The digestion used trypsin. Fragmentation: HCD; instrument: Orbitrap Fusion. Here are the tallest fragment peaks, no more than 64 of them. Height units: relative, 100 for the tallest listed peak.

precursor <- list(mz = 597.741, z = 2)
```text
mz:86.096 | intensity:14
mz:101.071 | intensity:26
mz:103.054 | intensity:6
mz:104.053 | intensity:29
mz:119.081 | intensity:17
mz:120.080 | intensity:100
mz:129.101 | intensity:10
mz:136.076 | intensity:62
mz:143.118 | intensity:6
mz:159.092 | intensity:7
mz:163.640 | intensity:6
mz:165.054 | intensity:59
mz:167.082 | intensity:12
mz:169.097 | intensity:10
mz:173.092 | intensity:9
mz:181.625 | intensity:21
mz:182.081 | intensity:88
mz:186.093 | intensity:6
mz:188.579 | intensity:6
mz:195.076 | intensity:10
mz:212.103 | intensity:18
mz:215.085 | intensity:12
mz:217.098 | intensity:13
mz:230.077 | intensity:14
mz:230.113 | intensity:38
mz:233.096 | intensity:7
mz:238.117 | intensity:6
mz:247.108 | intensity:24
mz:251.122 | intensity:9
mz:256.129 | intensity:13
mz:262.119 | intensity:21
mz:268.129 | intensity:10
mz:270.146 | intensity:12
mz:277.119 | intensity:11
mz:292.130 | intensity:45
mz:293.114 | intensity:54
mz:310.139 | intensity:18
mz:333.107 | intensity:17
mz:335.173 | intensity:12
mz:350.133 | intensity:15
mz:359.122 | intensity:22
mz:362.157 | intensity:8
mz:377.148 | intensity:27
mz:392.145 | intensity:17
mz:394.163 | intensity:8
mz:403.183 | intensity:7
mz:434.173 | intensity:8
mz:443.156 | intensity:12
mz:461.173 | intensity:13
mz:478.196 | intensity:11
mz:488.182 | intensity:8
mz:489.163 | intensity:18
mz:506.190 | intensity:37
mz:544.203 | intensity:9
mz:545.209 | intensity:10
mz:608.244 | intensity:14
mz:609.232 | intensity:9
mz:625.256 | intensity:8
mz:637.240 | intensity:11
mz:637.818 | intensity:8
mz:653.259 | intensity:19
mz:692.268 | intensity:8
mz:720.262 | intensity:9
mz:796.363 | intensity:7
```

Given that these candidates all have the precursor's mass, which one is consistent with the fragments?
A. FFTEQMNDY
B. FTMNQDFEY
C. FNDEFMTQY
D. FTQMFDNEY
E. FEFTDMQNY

(C)
Matches (b and y ions) = 1 for A, 1 for B, 6 for C, 1 for D and 2 for E.

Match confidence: high
Marked peaks: 182.08 is y1; 310.14 is y2; 262.12 is b2; 377.15 is b3; 506.19 is b4; 653.26 is b5; 292.13 is y2-H2O; 293.11 is y2-NH3; 394.16 is y3-NH3; 488.18 is b4-H2O; 489.16 is b4-NH3; 478.20 is a4; 212.10 is int TQ-H2O; 215.09 is int MT-H2O; 230.08 is int ND; 230.11 is int TQ; 233.10 is int MT; 277.12 is int EF; 359.12 is int NDE; 392.15 is int DEF; 101.07 is imm Q; 104.05 is imm M; 120.08 is imm F; 136.08 is imm Y